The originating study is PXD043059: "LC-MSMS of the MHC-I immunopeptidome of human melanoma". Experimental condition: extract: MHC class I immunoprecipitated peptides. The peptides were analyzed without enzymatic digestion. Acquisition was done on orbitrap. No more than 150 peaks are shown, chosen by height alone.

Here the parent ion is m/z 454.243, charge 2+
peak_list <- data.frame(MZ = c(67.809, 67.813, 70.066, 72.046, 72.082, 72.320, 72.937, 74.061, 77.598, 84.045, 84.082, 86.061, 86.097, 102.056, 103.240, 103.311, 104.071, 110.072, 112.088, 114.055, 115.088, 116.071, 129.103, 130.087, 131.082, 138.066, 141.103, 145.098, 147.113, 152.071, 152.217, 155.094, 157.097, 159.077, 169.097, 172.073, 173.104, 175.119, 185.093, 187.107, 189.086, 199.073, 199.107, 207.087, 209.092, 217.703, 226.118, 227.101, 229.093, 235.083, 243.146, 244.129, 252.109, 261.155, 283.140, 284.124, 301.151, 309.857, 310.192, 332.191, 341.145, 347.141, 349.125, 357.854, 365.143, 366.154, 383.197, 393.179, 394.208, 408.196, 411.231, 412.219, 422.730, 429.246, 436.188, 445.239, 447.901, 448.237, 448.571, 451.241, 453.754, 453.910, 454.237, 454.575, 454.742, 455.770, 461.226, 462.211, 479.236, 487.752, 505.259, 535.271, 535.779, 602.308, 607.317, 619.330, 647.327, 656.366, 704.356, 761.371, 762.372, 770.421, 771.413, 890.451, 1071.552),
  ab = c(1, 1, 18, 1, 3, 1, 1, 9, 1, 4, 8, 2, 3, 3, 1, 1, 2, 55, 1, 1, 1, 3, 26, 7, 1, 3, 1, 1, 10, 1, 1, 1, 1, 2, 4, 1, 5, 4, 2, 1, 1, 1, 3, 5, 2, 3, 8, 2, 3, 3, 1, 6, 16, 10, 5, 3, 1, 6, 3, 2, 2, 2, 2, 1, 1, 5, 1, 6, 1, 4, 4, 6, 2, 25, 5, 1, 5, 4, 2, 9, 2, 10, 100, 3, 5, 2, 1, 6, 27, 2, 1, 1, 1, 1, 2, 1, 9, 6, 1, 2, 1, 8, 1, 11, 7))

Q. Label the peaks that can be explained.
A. 147.11 y1 +K, 261.16 y2 +N, 332.19 y3 +A, 429.25 y4 +P, 656.37 y7 +GGI, 770.42 y8 +N, 252.11 b2 +HN, 366.15 b4 +GG, 479.24 b5 +I, 647.33 b7 +PA, 761.37 b8 +N, 129.10 y1-H2O, 130.09 y1-NH3, 243.15 y2-H2O, 244.13 y2-NH3, 412.22 y4-NH3, 235.08 b2-NH3, 349.13 b4-NH3, 461.23 b5-H2O, 462.21 b5-NH3, 451.24 a5, 619.33 a7, 445.24 p-H2O++, 454.24 p++, 141.10 int PA-CO, 169.10 int PA, 172.07 int NG, 229.09 int NGG, 283.14 int PAN, 70.07 immonium P, 84.08 immonium K-NH3, 86.10 immonium L/I, 110.07 immonium H, 454.74 p++ 13C, 762.37 b8 13C

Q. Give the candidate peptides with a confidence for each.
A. HNGGIPANK
Est. probability: 99%
Next best: none

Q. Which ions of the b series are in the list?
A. b2, b4, b5, b7 and b8.

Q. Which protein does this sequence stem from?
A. Macoilin (MACO1, Q8N5G2), residues 233 to 241.

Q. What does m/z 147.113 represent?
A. Ion: y1. m/z: 147.113. Corresponds to the last residue (K), charge 1+.

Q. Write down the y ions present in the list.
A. y1, y2, y3, y4, y7 and y8.